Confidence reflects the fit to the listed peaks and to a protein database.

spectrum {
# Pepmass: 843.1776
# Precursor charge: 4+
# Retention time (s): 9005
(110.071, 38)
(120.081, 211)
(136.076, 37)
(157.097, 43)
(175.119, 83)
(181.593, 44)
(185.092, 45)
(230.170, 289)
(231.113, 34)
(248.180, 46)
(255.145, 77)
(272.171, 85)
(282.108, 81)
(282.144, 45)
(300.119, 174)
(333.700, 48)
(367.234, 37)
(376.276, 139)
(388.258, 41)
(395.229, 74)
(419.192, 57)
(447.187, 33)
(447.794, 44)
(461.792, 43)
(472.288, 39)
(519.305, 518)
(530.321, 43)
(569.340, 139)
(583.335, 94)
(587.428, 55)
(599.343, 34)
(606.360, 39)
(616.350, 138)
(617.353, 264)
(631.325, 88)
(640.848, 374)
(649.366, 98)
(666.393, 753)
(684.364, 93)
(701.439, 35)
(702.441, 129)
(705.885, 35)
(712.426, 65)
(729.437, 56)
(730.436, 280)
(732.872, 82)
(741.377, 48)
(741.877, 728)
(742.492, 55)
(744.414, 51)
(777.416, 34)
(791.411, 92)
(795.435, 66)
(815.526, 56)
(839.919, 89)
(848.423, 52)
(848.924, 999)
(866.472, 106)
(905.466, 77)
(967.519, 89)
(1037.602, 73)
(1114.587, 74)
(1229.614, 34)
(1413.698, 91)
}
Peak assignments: 120.081: imm(F), 157.097: PS-28 internal, 175.119: y1, 185.092: PS internal, 230.170: cleaved tag, 255.145: y2-17, 272.171: y2, 282.108: PSD-18 internal, 282.144: PPS internal, 300.119: PSD internal, 333.700: y6^2, 388.258: b3^2, 395.229: PPSL internal, 447.187: FPSD internal, 461.792: b4^2, 472.288: y4, 519.305: b5^2, 569.340: y5, 583.335: b6^2, 587.428: b1, 640.848: b7^2, 649.366: y6-17, 666.393: y6, 684.364: b8^2, 732.872: b9-18^2, 741.877: b9^2, 791.411: b10^2, 795.435: y7, 839.919: b11-18^2, 848.924: b11^2, 866.472: y8, 905.466: b12^2, 967.519: y9, 1037.602: b5, 1114.587: y10, 1229.614: y11, 1413.698: y13
Possible identities:
1) (+229.16)-K(+229.16)TSFDQDSDVDLFPSDFTAEPPSLPR | 99%
Modified residues: a TMT 6/10/11-plex tag on the N-terminus and a TMT 6/10/11-plex tag on K1; Formula: C145[13C]8H231N33[15N]2O50; Precursor mass error: -0.2 ppm

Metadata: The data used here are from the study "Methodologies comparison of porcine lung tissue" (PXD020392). In terms of species, the sample is from Sus scrofa domesticus. Sample conditions: material: lung tissue; tmt mix: control and hydrogen sulfide inhalation lung samples; fraction: fraction 4. The protease used was trypsin. Instrument: Orbitrap Fusion Lumos, HCD.